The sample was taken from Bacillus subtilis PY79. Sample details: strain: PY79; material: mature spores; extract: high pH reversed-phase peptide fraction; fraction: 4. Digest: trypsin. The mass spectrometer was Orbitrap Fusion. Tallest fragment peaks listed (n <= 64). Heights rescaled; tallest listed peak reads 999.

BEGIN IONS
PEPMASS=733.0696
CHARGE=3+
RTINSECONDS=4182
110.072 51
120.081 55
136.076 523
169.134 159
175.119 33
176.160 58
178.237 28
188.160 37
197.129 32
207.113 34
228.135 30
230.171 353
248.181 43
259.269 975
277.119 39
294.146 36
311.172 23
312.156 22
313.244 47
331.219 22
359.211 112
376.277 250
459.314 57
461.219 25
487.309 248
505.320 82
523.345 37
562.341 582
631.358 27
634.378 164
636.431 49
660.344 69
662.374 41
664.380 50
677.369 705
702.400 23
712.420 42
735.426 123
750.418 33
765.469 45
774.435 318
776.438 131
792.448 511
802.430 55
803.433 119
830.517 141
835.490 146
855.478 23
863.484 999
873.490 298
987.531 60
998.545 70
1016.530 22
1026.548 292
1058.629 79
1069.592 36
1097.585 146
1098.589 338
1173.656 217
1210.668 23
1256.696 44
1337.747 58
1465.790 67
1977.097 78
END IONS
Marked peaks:
120.081  imm(F)
136.076  imm(Y)
169.134  internal PV-CO
197.129  internal PV
228.135  internal IN
230.171  intact tag
311.172  internal NPV
312.156  internal PVN[+0.9840]
331.219  b_1
376.277  y_1
459.314  a_3
487.309  b_3
505.320  y_2
562.341  y_3
634.378  b_4
660.344  y_4-NH3
677.369  y_4
735.426  b_5
774.435  b_6-H2O
776.438  y_5
792.448  b_6
835.490  a_7
855.478  y_6-H2O
863.484  b_7
873.490  y_6
987.531  y_7
1026.548  b_8
1069.592  a_9
1097.585  b_9
1210.668  b_10
Proposed peptides:
- [+229.1629]-TGVFTGAYAINPVN[+0.9840]GEK[+229.1629] | 0.99
Modified residues: a TMT 6/10/11-plex tag on the N-terminus, deamidation on N14 and a TMT 6/10/11-plex tag on K17 | Formula: C94[13C]8H159N21[15N]2O30 | Error: +1.7 ppm | Explained intensity: 67% | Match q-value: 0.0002 | Protein: Leucine--tRNA ligase (leuS, P36430) | Residues: 301-317 | Organism: Bacillus subtilis | Neutral mass: 2196.187 Da | Order not shown by the fragments: G2-V3